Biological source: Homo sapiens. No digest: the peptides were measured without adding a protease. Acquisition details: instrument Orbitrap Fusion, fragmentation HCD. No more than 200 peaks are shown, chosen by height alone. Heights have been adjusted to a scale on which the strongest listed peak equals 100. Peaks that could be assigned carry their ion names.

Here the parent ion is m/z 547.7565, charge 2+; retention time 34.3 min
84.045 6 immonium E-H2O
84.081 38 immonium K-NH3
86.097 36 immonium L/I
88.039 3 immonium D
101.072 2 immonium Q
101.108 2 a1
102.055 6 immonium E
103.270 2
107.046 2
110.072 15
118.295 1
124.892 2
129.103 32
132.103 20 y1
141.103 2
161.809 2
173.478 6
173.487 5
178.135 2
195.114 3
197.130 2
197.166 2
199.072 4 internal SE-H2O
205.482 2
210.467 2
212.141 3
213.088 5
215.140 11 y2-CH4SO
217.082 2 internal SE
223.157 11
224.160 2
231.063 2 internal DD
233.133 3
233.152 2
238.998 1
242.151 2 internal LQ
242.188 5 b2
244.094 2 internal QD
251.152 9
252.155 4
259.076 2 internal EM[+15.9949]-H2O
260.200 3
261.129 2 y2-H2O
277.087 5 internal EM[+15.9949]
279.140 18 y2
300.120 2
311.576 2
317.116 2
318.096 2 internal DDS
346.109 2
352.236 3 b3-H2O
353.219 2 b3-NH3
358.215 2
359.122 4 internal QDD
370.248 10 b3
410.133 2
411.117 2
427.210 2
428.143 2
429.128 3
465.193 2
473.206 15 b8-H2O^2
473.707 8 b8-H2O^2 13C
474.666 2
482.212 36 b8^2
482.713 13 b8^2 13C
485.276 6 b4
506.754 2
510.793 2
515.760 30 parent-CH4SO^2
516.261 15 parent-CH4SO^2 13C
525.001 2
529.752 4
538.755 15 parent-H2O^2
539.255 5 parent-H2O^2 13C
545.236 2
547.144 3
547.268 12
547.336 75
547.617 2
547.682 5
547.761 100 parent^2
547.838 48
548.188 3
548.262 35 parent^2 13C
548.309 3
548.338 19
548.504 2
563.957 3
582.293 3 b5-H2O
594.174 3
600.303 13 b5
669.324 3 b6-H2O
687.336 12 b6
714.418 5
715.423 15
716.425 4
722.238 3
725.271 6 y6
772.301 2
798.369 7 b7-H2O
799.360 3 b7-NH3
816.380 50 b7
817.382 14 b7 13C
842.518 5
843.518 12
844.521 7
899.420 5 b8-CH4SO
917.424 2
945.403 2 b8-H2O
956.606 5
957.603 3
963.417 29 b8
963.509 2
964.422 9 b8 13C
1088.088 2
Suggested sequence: KLQDDSEM[+15.9949]L
Probability correct: 0.99
Calculated mass: 1093.4961 Da | Explained intensity: 61% | Backbone bonds with an ion: 7 of 8 | Taxon: Homo sapiens | Neutral mass: 1093.498 Da